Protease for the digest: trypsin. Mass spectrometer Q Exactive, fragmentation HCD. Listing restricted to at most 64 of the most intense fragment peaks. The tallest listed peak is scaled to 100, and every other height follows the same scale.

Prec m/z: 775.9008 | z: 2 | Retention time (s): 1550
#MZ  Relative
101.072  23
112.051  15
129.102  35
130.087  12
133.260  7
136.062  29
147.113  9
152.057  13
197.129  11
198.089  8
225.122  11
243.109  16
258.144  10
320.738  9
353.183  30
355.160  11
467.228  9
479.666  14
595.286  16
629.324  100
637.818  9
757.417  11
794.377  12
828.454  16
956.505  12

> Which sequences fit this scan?
(pyro)-QLQNQQAKPQEQK
Conf.: 99%

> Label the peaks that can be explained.
101.072: Imm-Q; 129.102: y1-H2O+; 130.087: y1-NH3+; 147.113: y1+; 197.129: a2+; 225.122: b2+; 243.109: int QN; 258.144: y2-NH3+; 353.183: b3+; 355.160: int PQE; 467.228: b4+; 595.286: b5+; 629.324: y5+; 757.417: y6+; 794.377: b7+; 828.454: y7+; 956.505: y8+

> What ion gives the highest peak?
The peak at m/z 629.324 is assigned to y5+, which represents the last 5 residues (PQEQK), charge 1+.

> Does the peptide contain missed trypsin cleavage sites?
No missed sites.

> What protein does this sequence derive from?
Zinc finger CCHC domain-containing protein 7 (Zcchc7, Q9VVA9), residues 168 to 180.